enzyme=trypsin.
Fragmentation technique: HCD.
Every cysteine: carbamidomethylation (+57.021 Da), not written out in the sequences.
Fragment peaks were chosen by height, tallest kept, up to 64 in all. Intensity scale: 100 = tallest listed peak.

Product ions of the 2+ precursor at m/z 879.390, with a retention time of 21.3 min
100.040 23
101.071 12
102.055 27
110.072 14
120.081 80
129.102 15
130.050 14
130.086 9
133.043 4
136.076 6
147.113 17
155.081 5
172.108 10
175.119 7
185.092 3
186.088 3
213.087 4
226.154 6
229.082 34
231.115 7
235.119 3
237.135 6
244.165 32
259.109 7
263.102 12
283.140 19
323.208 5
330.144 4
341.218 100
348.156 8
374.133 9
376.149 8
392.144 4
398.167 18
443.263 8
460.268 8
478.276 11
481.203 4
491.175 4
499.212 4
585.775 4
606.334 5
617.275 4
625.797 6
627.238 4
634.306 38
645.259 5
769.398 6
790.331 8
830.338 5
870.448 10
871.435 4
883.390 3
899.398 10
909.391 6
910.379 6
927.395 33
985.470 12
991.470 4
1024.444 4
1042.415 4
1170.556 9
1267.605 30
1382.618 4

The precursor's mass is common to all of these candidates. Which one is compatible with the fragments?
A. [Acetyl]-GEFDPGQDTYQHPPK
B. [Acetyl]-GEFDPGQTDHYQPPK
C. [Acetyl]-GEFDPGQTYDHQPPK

A
Counting the matched b and y ions gives 18 for A, 15 for B and 15 for C.

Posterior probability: 0.99
Fragment assignments: 100.04 is b1, 101.07 is immonium Q, 102.06 is immonium E, 110.07 is immonium H, 120.08 is immonium F, 129.10 is y1-H2O, 130.09 is y1-NH3, 136.08 is immonium Y, 147.11 is y1, 155.08 is internal-PG, 185.09 is internal-DP-CO, 186.09 is internal-GQ, 213.09 is internal-DP, 226.15 is y2-H2O, 229.08 is b2, 235.12 is internal-HP, 244.17 is y2, 263.10 is internal-FD, 283.14 is internal-PGQ, 323.21 is y3-H2O, 341.22 is y3, 348.16 is a3, 374.13 is internal-EFD-H2O, 376.15 is b3, 392.14 is internal-EFD, 398.17 is internal-DPGQ, 460.27 is y4-H2O, 478.28 is y4, 491.18 is b4, 499.21 is internal-PGQDT, 585.78 is y10++, 606.33 is y5, 625.80 is y11-NH3++, 627.24 is b6-H2O, 634.31 is y11++, 645.26 is b6, 769.40 is y6, 870.45 is y7, 985.47 is y8, 1170.56 is y10, 1267.61 is y11, 1382.62 is y12